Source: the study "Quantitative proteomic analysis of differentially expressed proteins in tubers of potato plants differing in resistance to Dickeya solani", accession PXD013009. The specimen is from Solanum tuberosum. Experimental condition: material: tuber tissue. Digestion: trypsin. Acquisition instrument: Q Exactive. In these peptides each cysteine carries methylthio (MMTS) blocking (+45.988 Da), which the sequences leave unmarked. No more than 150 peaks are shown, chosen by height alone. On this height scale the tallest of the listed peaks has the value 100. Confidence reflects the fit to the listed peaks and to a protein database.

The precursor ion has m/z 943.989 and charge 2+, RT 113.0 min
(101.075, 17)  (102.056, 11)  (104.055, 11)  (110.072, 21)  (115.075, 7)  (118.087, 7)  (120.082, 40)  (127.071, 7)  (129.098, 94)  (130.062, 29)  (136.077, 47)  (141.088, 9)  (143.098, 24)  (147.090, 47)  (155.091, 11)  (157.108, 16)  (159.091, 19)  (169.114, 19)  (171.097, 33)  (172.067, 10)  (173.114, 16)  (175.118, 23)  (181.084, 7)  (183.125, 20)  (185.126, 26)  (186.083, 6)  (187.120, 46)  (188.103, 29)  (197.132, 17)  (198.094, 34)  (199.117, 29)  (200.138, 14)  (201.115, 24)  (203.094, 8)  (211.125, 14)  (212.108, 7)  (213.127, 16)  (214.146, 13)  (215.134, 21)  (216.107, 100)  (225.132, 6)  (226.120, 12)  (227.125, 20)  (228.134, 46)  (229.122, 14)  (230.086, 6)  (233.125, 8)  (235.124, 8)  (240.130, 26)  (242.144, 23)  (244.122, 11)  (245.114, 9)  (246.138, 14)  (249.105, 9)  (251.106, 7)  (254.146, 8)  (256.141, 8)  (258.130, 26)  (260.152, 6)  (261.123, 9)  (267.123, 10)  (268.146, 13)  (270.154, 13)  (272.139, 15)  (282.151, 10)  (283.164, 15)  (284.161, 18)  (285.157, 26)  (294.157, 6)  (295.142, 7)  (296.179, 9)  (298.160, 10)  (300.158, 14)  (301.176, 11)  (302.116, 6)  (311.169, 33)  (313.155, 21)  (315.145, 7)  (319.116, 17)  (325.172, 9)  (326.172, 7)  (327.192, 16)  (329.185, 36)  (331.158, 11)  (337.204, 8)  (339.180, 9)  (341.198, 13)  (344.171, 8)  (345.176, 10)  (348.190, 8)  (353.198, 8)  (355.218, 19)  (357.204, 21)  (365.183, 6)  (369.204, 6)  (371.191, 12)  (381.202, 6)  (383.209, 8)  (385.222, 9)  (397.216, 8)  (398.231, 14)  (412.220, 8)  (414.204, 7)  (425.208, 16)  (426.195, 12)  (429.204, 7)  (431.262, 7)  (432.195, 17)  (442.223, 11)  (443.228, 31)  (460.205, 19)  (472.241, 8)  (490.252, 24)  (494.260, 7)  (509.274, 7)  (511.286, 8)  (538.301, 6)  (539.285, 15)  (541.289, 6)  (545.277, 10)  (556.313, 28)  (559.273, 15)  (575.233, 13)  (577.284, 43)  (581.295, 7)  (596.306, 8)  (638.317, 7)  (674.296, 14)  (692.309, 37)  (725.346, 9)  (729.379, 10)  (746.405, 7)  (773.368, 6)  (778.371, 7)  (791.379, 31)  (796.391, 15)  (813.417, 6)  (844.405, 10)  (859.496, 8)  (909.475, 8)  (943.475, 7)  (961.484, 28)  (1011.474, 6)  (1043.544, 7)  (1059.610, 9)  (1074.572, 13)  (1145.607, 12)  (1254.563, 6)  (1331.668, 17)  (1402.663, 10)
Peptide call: NTLNLGEALGIVDSKEDV, 0.98
Modified residues: none | Formula: C80H135N21O31 | Explained intensity: 25% | Backbone bonds with an ion: 11 of 17 | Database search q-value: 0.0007 | Protein: Calcium-dependent protein kinase SK5 (KY290_023737, A0ABQ7V868) | Measured neutral mass: 1885.963 Da
Peak annotations: 118.087 y1+ | 490.252 y4+ | 577.284 y5+ | 692.309 y6+ | 791.379 y7+ | 961.484 y9+ | 1074.572 y10+ | 1145.607 y11+ | 1331.668 y13+ | 329.185 b3+ | 443.228 b4+ | 556.313 b5+ | 813.417 b8+ | 472.241 y4-H2O+ | 559.273 y5-H2O+ | 674.296 y6-H2O+ | 773.368 y7-H2O+ | 311.169 b3-H2O+ | 426.195 b4-NH3+ | 538.301 b5-H2O+ | 539.285 b5-NH3+ | 596.306 b6-NH3+ | 725.346 b7-NH3+ | 796.391 b8-NH3+ | 909.475 b9-NH3+ | 188.103 a2+ | 285.157 int. NLG | 300.158 int. LGE | 345.176 int. SKE | 371.191 int. LGEA | 460.205 int. DSKE | 102.056 imm. E